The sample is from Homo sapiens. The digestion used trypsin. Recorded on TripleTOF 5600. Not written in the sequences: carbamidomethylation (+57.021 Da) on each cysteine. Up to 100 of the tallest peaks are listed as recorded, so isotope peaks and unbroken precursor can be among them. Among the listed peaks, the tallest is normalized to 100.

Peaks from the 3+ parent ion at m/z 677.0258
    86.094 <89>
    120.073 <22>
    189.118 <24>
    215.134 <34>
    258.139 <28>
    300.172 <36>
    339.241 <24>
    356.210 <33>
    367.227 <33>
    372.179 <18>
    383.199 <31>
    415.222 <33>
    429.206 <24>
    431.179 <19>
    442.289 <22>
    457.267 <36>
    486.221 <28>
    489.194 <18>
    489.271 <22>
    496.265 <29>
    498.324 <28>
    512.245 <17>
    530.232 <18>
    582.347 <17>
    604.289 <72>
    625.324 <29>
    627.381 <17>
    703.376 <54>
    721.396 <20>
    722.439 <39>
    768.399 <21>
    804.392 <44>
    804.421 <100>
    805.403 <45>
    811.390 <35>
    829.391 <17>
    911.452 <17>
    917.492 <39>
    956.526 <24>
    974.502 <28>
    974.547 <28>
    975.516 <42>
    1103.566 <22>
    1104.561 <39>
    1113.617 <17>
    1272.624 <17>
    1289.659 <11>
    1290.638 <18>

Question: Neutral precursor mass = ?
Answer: The m/z less the proton mass (1.00728), all multiplied by 3, is 2028.056 Da.

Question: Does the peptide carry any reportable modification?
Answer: No, there is none to report.

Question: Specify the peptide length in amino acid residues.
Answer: Number of residues: 18.

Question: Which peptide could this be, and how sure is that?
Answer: GLTLIELWEGLTVDDVQK
Reliability: very strong
Other possibilities: nothing close

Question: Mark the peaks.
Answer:
y4 489.27
y5 604.29
y6 703.38
y7 804.42
y8 917.49
y9 974.50
y10 1103.57
y11 1289.66
b5 498.32
b6 627.38
y9-H2O 956.53
y11-NH3 1272.62
b4-H2O 367.23
b7-H2O 722.44
int(TVDD) 431.18
int(TLIE) 457.27
imm L/I 86.09

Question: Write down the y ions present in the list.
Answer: y4, y5, y6, y7, y8, y9, y10 and y11.

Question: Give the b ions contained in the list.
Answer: b5 and b6.

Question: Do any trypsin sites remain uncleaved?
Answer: There are none.

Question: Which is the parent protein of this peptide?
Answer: Succinyl-CoA:3-ketoacid coenzyme A transferase 1, mitochondrial (OXCT1, P55809), residues 483 to 500.